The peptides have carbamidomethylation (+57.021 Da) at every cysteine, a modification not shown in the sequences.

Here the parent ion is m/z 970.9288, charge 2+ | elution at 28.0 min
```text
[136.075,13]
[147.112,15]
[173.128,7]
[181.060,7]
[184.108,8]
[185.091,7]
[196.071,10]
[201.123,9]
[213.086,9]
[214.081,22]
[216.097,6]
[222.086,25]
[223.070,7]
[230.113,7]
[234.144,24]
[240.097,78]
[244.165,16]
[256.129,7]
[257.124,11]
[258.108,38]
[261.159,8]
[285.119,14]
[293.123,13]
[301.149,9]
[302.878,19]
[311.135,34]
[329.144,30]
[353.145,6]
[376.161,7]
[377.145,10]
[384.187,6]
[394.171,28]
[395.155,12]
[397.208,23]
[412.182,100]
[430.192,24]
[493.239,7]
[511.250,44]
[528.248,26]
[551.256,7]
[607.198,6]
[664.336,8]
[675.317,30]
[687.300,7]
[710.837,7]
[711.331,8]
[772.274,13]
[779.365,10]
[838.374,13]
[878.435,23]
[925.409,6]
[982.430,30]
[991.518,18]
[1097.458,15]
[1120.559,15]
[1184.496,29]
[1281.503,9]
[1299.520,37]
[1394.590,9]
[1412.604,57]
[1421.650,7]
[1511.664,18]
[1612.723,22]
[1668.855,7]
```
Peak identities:
ion	m/z
imm. Y	136.075
y(1)	147.112
int(TV-CO)	173.128
int(TV)	201.123
a(2)	230.113
y(2)	234.144
b(2)-H2O	240.097
b(2)	258.108
a(3)	301.149
b(3)-H2O	311.135
b(3)	329.144
y(3)	397.208
b(4)-H2O	412.182
b(4)	430.192
b(5)-H2O	511.250
y(4)	528.248
y(5)	675.317
y(6)	838.374
y(7)	925.409
y(8)	982.430
y(9)	1097.458
y(10)	1184.496
y(11)-H2O	1281.503
y(11)	1299.520
y(12)-H2O	1394.590
y(12)	1412.604
y(13)	1511.664
y(14)	1612.723
Call: (+42.01)-NTATVLDSDGSYFMYSK
Confidence: strong
Competing matches: none in contention
PTMs: acetylation on the N-terminus
Molecular formula: C85H125N19O31S
Monoisotopic mass: 1939.8510 Da
Precursor error: -4.1 ppm
Share of listed intensity explained: 65%
Bonds covered: 15 of 16
Observed mass: 1939.843 Da
Stretches of unproven order: N1-T2

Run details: Sample: Mus musculus. Sample conditions: genotype: wild type; treatment: IgG control pull-down. Protein digestion was performed with trypsin. Fragmentation: HCD; instrument: Q Exactive.